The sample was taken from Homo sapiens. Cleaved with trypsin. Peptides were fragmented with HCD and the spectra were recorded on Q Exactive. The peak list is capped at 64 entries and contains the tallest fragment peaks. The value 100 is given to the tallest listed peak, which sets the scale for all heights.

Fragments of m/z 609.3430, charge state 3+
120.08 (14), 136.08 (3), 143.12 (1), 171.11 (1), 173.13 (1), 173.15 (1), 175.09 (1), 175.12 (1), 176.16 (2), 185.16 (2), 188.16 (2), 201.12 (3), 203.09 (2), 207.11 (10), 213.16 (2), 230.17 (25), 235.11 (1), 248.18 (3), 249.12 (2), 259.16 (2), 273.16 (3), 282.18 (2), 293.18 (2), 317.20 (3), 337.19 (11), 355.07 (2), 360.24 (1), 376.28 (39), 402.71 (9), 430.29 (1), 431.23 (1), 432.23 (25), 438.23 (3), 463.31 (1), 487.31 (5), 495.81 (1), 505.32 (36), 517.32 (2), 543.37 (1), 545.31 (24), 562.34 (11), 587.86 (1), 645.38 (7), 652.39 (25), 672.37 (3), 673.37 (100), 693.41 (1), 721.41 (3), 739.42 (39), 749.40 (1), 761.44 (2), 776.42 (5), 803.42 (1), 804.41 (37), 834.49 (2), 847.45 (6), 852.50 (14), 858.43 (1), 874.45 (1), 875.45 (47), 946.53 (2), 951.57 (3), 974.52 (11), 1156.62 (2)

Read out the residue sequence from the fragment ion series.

The precursor appears at m/z 609.3430 with charge 3+; its neutral mass is 1825.007 Da.

The y ions, taken from the C-terminus, build up from water plus a proton (19.018):
y1 376.28: +357.26 = K(+229.16)
y2 505.32: +129.04 = E
y3 652.39: +147.07 = F
y4 739.42: +87.03 = S
y5 852.50: +113.08 = L/I
y6 951.57: +99.07 = V
Intact peptide (MH+) less the final y ion: 874.44 = a gap of unknown composition

b ladder as read from the N-terminus, with a proton (1.007) as the base:
b1 317.20: +316.19 = S with the terminal +229.16
b2 432.23: +115.03 = D
b3 545.31: +113.08 = L/I
b4 673.37: +128.06 = Q
b5 804.41: +131.04 = M
b6 875.45: +71.04 = A
b7 974.52: +99.07 = V

The match is the peptide [TMT6plex]-SDLQMAVLSFEK[TMT6plex]. Its calculated mass is 1825.006 Da. Note that the steps do not separate L from I.

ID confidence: very high, 99%
Fragment assignments:
ion	m/z
immonium F	120.08
int AV-CO	143.12
int AV	171.11
int LS-CO	173.13
int MA-CO	175.09
int VL-CO	185.16
int LS	201.12
int MA	203.09
int SF-CO	207.11
int VL	213.16
intact tag	230.17
int SF	235.11
b1	317.20
y1	376.28
b2	432.23
y2-H2O	487.31
y2	505.32
a3	517.32
b3	545.31
a4	645.38
y3	652.39
b4	673.37
y4-H2O	721.41
y4	739.42
a5	776.42
b5	804.41
y5-H2O	834.49
a6	847.45
y5	852.50
b6-NH3	858.43
b6	875.45
a7	946.53
y6	951.57
b7	974.52
b9-H2O	1156.62